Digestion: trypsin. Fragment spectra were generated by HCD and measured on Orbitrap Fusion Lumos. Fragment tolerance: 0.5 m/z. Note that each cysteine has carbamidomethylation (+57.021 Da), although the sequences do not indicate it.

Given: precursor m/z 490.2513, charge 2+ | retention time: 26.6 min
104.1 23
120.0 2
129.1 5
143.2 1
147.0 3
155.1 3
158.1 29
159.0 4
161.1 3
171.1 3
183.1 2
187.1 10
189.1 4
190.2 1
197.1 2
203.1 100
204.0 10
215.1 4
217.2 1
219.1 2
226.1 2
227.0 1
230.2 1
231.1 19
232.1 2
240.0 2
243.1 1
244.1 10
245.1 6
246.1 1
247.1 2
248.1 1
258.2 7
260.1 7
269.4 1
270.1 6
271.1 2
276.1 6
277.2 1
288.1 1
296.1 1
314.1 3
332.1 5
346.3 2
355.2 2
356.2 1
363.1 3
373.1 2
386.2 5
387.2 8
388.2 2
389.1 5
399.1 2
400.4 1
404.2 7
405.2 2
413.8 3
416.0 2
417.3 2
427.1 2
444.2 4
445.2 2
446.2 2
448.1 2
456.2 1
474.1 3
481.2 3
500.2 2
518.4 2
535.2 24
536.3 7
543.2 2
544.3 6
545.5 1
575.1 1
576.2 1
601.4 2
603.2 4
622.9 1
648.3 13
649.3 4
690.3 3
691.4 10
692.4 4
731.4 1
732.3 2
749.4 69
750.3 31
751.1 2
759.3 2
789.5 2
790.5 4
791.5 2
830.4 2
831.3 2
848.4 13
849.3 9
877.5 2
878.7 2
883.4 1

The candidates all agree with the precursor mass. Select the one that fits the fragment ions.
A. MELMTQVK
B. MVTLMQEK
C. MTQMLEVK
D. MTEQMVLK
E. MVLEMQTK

Best fit: B
Counting the matched b and y ions gives 3 for A, 11 for B, 4 for C, 4 for D and 6 for E.

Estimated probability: 0.99
What each peak is: 203.1 a2, 749.4 y6, 750.3 y6 isotope, 535.2 y4, 231.1 b2, 648.3 y5, 848.4 y7, 849.3 y7 isotope, 387.2 y3-17, 404.2 y3, 258.2 y2-18, 536.3 y4 isotope, 276.1 y2, 386.2 y3-18, 332.1 b3, 129.1 y1-18, 649.3 y5 isotope, 314.1 b3-18, 147.0 y1, 481.2 precursor-18(2+), 830.4 y7-18, 732.3 y6-17, 388.2 y3-17 isotope, 405.2 y3 isotope